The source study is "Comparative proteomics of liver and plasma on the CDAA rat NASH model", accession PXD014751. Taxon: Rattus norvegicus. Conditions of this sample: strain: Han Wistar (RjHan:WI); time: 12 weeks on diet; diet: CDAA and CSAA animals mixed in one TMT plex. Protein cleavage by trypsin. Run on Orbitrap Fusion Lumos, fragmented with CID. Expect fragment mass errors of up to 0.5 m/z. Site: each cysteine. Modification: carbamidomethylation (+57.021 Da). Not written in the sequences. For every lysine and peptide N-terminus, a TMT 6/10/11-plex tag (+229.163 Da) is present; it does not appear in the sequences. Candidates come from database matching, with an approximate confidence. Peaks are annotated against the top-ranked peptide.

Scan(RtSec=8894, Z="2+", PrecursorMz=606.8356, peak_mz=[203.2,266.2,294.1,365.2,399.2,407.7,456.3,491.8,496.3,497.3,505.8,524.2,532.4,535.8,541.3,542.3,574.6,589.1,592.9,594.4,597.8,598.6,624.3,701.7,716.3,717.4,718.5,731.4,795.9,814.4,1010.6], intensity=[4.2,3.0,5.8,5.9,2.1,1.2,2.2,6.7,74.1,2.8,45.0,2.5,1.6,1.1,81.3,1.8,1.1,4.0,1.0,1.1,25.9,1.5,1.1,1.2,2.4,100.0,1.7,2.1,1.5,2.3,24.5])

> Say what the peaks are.
203.2 y2, 399.2 y4, 496.3 y5, 497.3 y5 isotope, 597.8 parent-18^2+, 717.4 b4, 718.5 b4 isotope, 814.4 b5, 1010.6 b7

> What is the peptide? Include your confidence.
EETQPPVAL
Estimated probability: 0.99

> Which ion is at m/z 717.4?
m/z 717.4 is due to b4, that is, the first 4 residues (EETQ), charge 1+.

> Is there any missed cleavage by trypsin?
No, none.

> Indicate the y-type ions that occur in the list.
y2, y4 and y5.

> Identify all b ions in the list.
b4, b5 and b7.